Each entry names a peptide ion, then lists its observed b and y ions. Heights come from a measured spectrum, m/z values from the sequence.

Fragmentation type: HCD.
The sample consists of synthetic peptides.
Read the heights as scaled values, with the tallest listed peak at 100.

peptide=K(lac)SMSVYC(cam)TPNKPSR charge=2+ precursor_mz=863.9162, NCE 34
(175.1190 21) y1,
(288.1554 74) b2,
(359.2037 75) y3,
(419.1959 40) b3,
(487.2987 14) y4,
(506.2279 17) b4,
(698.3944 100) y6,
(799.4421 45) y7

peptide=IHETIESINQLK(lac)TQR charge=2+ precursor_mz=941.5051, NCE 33
(175.1190 19) y1,
(251.1503 100) b2,
(303.1775 6) y2,
(380.1928 56) b3,
(404.2252 10) y3,
(481.2405 30) b4,
(604.3413 15) y4,
(717.4254 9) y5,
(723.3672 11) b6,
(810.3992 6) b7,
(845.4839 9) y6,
(884.9630 19) y14++,
(923.4833 6) b8,
(959.5269 37) y7,
(1072.6110 24) y8,
(1159.6429 61) y9,
(1165.5848 12) b10,
(1288.6855 74) y10,
(1401.7697 43) y11,
(1502.8173 71) y12,
(1631.8599 85) y13

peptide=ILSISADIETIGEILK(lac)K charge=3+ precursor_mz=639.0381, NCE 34
(147.1128 11) y1,
(227.1754 25) b2,
(287.2021 1) y4++,
(314.2074 22) b3,
(347.2289 50) y2,
(351.7234 1) y5++,
(427.2915 6) b4,
(436.7762 2) y7++,
(460.3130 30) y3,
(514.3235 2) b5,
(573.3970 20) y4,
(585.3607 4) b6,
(700.3876 20) b7,
(701.3954 7) y12++,
(702.4396 12) y5,
(759.4611 100) y6,
(813.4716 3) b8,
(872.5452 19) y7,
(942.5142 3) b9,
(973.5928 21) y8,
(1043.5619 3) b10,
(1102.6354 13) y9,
(1215.7195 2) y10,
(1330.7465 3) y11,
(1401.7836 1) y12,
(1488.8156 2) y13

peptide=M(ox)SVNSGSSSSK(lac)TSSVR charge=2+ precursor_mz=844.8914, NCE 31
(175.1190 29) y1,
(235.0747 95) b2,
(274.1874 7) y2,
(334.1431 85) b3,
(361.2194 18) y3,
(448.1860 18) b4,
(448.2514 23) y4,
(462.2433 1) y8++,
(535.2181 11) b5,
(549.2991 29) y5,
(678.3235 5) y13++,
(679.2715 2) b7,
(749.4152 16) y6,
(836.4472 27) y7,
(923.4792 43) y8,
(940.3677 1) b10,
(1010.5113 39) y9,
(1097.5433 32) y10,
(1154.5648 65) y11,
(1241.5968 54) y12,
(1355.6398 100) y13,
(1454.7081 13) y14,
(1541.7401 4) y15

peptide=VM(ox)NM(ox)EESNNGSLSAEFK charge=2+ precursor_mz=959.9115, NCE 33
(147.1128 31) y1,
(247.1111 52) b2,
(294.1812 73) y2,
(361.1540 36) b3,
(423.2238 15) y3,
(494.2609 51) y4,
(581.2930 100) y5,
(694.3770 39) y6,
(781.4091 38) y7,
(838.4305 59) y8,
(952.4734 50) y9,
(1066.5164 44) y10,
(1153.5483 86) y11,
(1282.5909 48) y12,
(1411.6335 47) y13,
(1672.7119 31) y15

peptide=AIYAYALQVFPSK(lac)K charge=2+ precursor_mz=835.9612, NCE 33
(147.1128 4) y1,
(185.1284 18) b2,
(347.2289 15) y2,
(348.1918 39) b3,
(419.2289 20) b4,
(434.2609 11) y3,
(531.3137 100) y4,
(582.2922 6) b5,
(653.3293 10) b6,
(678.3821 40) y5,
(766.4134 3) b7,
(777.4505 16) y6,
(894.4720 1) b8,
(905.5091 15) y7,
(993.5404 1) b9,
(1018.5931 21) y8,
(1089.6302 22) y9,
(1252.6936 14) y10,
(1323.7307 9) y11,
(1486.7941 2) y12

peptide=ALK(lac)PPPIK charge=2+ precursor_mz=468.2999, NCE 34
(147.1128 16) y1,
(185.1284 12) b2,
(241.6523 1) b4++,
(260.1969 4) y2,
(276.1812 2) y5++,
(357.2496 21) y3,
(376.2393 7) y6++,
(385.2445 19) b3,
(454.3024 81) y4,
(482.2973 3) b4,
(551.3552 100) y5,
(579.3501 2) b5,
(751.4713 21) y6

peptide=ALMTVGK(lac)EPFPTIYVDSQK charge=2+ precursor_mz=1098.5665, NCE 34
(147.1128 18) y1,
(185.1284 56) b2,
(275.1714 14) y2,
(316.1689 17) b3,
(362.2034 35) y3,
(417.2166 26) b4,
(477.2303 40) y4,
(576.2988 40) y5,
(739.3621 68) y6,
(852.4462 19) y7,
(1050.5466 83) y9,
(1294.6677 100) y11,
(1423.7103 14) y12,
(1623.8264 8) y13,
(1680.8479 16) y14

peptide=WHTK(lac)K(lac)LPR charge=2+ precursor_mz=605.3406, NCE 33
(175.1190 17) y1,
(272.1717 19) y2,
(324.1455 62) b2,
(385.2558 7) y3,
(425.1932 4) b3,
(512.3009 46) y7++,
(585.3719 9) y4,
(785.4880 23) y5,
(886.5356 100) y6,
(1023.5945 9) y7